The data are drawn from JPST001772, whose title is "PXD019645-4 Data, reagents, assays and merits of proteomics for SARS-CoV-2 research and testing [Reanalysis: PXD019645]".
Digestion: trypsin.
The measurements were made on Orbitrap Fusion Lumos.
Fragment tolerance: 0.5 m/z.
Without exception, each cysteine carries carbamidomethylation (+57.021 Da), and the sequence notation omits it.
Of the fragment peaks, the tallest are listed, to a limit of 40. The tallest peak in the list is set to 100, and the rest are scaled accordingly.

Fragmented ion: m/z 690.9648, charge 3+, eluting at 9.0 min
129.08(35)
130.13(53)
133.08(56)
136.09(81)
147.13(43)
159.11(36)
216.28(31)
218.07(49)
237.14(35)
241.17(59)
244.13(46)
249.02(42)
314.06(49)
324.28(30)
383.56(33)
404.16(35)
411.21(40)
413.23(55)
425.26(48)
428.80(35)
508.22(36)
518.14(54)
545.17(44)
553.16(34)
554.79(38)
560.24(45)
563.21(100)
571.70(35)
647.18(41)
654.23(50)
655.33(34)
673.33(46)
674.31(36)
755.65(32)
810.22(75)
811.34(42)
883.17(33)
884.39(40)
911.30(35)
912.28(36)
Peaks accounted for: 136.09 -> immonium Y, 810.22 -> y6, 518.14 -> y4, 654.23 -> b5, 218.07 -> y2, 147.13 -> y1, 811.34 -> y6 isotope, 647.18 -> y5, 159.11 -> immonium W, 911.30 -> y7, 404.16 -> y3, 553.16 -> b4
Top candidate: TQHWTCSVCTYENWAK
Assignment confidence: confident
Molecular formula: C90H127N25O28S2; Theoretical neutral mass: 2069.8724 Da; Error: +0.1 ppm; Matched intensity: 32%; Cleavages seen: 9 of 15